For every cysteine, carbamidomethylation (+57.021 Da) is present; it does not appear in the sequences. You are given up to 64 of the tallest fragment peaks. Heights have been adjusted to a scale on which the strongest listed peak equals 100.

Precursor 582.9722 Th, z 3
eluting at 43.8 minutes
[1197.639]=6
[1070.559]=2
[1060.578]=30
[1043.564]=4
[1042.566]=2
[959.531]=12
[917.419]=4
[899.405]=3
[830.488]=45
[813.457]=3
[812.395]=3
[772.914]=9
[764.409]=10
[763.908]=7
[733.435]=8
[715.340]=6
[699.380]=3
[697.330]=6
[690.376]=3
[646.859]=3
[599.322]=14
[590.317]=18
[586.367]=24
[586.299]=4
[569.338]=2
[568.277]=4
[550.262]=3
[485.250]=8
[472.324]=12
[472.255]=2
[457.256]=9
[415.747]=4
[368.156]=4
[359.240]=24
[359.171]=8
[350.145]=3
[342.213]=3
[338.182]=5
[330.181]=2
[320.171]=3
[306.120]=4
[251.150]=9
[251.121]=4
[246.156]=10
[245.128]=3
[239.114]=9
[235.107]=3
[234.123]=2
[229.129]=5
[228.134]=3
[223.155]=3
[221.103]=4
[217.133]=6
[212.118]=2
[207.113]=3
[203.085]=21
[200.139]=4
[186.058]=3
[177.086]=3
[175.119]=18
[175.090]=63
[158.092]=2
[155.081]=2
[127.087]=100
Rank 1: AMFSLHTEPFNIIAR (very strong, 99%)
Modifications: none | Theoretical neutral mass: 1745.8923 Da | Precursor error: +1.4 ppm | Matched intensity: 73% | Bonds covered: 12 of 14 | Protein's organism: Aliivibrio salmonicida | Measured neutral mass: 1745.895 Da | Order not shown by the fragments: A1-M2, S4-L5
Identified fragments:
[1197.639]=6 <y10>
[1070.559]=2 <unknown>
[1060.578]=30 <y9>
[1043.564]=4 <unknown>
[1042.566]=2 <y9-H2O>
[959.531]=12 <y8>
[917.419]=4 <b8>
[899.405]=3 <b8-H2O>
[830.488]=45 <y7>
[813.457]=3 <y7-NH3>
[812.395]=3 <unknown>
[772.914]=9 <y13^2+>
[764.409]=10 <y13-H2O^2+ M+1>
[763.908]=7 <y13-H2O^2+>
[733.435]=8 <y6>
[715.340]=6 <unknown>
[699.380]=3 <y12^2+>
[697.330]=6 <unknown>
[690.376]=3 <y12-H2O^2+>
[646.859]=3 <y11-H2O^2+>
[599.322]=14 <y10^2+>
[590.317]=18 <y10-H2O^2+>
[586.367]=24 <y5>
[586.299]=4 <unknown>
[569.338]=2 <y5-NH3>
[568.277]=4 <unknown>
[550.262]=3 <unknown>
[485.250]=8 <internal FSLH>
[472.324]=12 <y4>
[472.255]=2 <internal PFNI>
[457.256]=9 <unknown>
[415.747]=4 <y7^2+>
[368.156]=4 <internal HTE>
[359.240]=24 <y3>
[359.171]=8 <internal PFN>
[350.145]=3 <internal HTE-H2O>
[342.213]=3 <y3-NH3>
[338.182]=5 <internal SLH>
[330.181]=2 <unknown>
[320.171]=3 <internal SLH-H2O>
[306.120]=4 <unknown>
[251.150]=9 <internal LH>
[251.121]=4 <unknown>
[246.156]=10 <y2>
[245.128]=3 <internal PF>
[239.114]=9 <internal HT>
[235.107]=3 <internal FS>
[234.123]=2 <unknown>
[229.129]=5 <y2-NH3>
[228.134]=3 <internal NI>
[223.155]=3 <internal LH-CO>
[221.103]=4 <internal HT-H2O>
[217.133]=6 <internal PF-CO>
[212.118]=2 <unknown>
[207.113]=3 <internal FS-CO>
[203.085]=21 <b2>
[200.139]=4 <internal NI-CO>
[186.058]=3 <unknown>
[177.086]=3 <unknown>
[175.119]=18 <y1>
[175.090]=63 <a2>
[158.092]=2 <y1-NH3>
[155.081]=2 <unknown>
[127.087]=100 <unknown>

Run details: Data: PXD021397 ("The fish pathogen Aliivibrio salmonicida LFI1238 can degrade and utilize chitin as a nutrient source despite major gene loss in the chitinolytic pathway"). The sample derives from Aliivibrio salmonicida LFI1238. Recorded for this sample: strain: LFI1238; medium: minimal medium with 1% beta-chitin as sole carbon source; time: mid-exponential phase. enzyme=trypsin. Fragmentation: HCD; instrument: Q Exactive.